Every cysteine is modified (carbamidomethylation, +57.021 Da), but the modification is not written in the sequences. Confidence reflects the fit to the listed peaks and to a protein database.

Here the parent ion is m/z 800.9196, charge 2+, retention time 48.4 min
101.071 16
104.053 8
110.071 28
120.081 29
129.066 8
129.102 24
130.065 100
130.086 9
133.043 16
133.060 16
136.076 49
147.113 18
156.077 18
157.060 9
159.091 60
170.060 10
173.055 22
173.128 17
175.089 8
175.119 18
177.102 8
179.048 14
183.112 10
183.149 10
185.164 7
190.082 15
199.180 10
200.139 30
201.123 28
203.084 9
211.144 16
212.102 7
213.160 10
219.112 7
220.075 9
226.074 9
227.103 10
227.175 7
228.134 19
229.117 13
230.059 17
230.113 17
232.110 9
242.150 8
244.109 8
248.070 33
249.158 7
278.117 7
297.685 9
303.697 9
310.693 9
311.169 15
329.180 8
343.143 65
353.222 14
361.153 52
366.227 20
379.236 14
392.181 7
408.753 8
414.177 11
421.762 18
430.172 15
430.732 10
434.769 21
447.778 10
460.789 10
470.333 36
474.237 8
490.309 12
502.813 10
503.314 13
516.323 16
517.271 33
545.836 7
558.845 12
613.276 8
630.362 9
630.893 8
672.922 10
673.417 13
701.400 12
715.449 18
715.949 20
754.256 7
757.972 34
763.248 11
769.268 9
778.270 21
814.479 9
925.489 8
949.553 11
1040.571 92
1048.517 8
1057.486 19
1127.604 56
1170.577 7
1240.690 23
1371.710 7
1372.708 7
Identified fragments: {"y1": 175.119, "y5": 517.271, "y6": 630.362, "y7": 701.400, "y8": 814.479, "y10": 1040.571, "y11": 1127.604, "y12": 1240.690, "b2": 248.070, "b3": 361.153, "b4": 474.237, "b2-H2O": 230.059, "b3-H2O": 343.143, "a1": 133.043, "a2": 220.075}
Rank 1: CSILSPELALPTGSR
Certainty: confident, 99%
Chemical formula: C68H117N19O23S
Theoretical neutral mass: 1599.8290 Da
Intensity explained: 26%
Backbone bonds with an ion: 9 of 14
Source protein: E3 ubiquitin-protein ligase MYCBP2 (MYCBP2, O75592)
Location: 1169-1183
Organism: Homo sapiens
Measured neutral mass: 1599.825 Da

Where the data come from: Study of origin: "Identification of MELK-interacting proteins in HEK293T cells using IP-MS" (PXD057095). The sample was sourced from Homo sapiens. Conditions of this sample: strain: HEK293T; material: cell lysate; extract: anti-FLAG immunoprecipitate, 3×FLAG peptide eluate; time: 48 h after transfection. Digestion: trypsin. Tandem mass spectra were obtained on Q Exactive HF by means of HCD fragmentation.